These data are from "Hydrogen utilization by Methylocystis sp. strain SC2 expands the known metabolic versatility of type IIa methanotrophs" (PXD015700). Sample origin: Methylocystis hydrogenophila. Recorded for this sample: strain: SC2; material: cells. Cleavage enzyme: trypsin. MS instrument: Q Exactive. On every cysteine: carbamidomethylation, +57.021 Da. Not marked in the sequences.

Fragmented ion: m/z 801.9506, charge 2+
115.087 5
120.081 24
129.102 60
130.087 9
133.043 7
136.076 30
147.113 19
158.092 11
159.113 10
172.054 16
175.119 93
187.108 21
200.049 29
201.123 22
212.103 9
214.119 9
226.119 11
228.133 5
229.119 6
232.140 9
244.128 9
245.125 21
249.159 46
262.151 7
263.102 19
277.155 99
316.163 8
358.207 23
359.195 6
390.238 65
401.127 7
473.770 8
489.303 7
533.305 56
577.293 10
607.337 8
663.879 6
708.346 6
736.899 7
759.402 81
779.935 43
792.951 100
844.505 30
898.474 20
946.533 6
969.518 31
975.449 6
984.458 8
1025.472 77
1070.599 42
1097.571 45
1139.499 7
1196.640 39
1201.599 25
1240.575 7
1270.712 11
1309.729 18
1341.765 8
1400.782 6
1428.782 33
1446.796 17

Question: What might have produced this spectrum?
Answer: LYIVQARPETVASR
Chance of being right: 99%

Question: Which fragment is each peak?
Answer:
m/z 175.119: y1
m/z 262.151: y2
m/z 533.305: y5
m/z 759.402: y7
m/z 607.337: y11 2+
m/z 663.879: y12 2+
m/z 277.155: b2
m/z 390.238: b3
m/z 489.303: b4
m/z 844.505: b7
m/z 1070.599: b9
m/z 1270.712: b11
m/z 1341.765: b12
m/z 1428.782: b13
m/z 158.092: y1-NH3
m/z 245.125: y2-NH3
m/z 316.163: y3-NH3
m/z 898.474: y8-NH3
m/z 969.518: y9-NH3
m/z 1097.571: y10-NH3
m/z 1196.640: y11-NH3
m/z 1309.729: y12-NH3
m/z 736.899: y13-NH3 2+
m/z 249.159: a2
m/z 1400.782: a13
m/z 792.951: precursor-H2O 2+
m/z 201.123: int. TV
m/z 228.133: int. VQ
m/z 359.195: int. TVAS
m/z 136.076: Y immonium

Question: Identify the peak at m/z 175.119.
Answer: The peak at m/z 175.119 comes from y1, that is, the last residue (R), charge 1+.